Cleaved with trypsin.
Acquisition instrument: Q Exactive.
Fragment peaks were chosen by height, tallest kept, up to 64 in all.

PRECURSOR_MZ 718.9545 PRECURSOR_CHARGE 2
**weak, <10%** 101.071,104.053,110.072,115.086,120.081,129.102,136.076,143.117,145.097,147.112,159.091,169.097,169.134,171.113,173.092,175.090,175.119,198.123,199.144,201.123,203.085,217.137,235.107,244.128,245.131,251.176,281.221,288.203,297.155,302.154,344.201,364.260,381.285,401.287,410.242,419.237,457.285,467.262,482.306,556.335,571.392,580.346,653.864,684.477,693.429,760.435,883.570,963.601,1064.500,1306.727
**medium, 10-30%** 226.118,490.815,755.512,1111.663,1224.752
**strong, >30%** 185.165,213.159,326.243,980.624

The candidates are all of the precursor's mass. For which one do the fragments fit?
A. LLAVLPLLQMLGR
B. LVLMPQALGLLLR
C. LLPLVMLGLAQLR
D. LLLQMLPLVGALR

(B)

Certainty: 99%
Peak labels: 175.12: y1 | 288.20: y2 | 401.29: y3 | 571.39: y5 | 684.48: y6 | 755.51: y7 | 883.57: y8 | 980.62: y9 | 490.82: y9 2+ | 1111.66: y10 | 556.34: y10 2+ | 1224.75: y11 | 213.16: b2 | 326.24: b3 | 457.29: b4 | 963.60: y9-NH3 | 482.31: y9-NH3 2+ | 185.17: a2 | 143.12: internal LG-CO | 171.11: internal LG | 198.12: internal PQ-CO | 217.14: internal LM-CO | 226.12: internal PQ | 245.13: internal LM | 297.16: internal PQA | 344.20: internal VLM | 410.24: internal PQAL | 467.26: internal PQALG | 580.35: internal PQALGL | 101.07: immonium Q | 104.05: immonium M